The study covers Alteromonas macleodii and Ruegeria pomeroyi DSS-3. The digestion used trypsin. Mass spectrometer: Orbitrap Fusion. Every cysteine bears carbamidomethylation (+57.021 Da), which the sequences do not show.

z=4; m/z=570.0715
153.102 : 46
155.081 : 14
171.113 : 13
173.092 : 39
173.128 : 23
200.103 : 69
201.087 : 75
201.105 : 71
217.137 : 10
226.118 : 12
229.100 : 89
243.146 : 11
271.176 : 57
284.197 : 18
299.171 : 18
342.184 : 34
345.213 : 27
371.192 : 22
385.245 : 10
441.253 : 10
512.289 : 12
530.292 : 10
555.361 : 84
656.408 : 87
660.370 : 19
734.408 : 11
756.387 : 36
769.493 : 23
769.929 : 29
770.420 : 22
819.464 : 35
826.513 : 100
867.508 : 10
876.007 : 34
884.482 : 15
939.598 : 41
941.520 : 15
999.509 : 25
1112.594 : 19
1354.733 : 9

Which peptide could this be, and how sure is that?
AAGVPMIVAINKIDKPEANPTK
How sure: 99%

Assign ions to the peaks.
b3 at 200.103, a4 at 271.176, y7 at 756.387, y15++ at 819.464, internal-PMI at 342.184, y16++ at 876.007, y14++ at 769.929, y3 at 345.213, y9 at 999.509, y18+++ at 660.370, y10 at 1112.594, internal-IVA at 284.197, b4 at 299.171, y8 at 884.482, y17++ at 941.520, internal-PMIVA at 512.289, y13++ at 734.408, y5 at 530.292, internal-VPMI at 441.253, y12 at 1354.733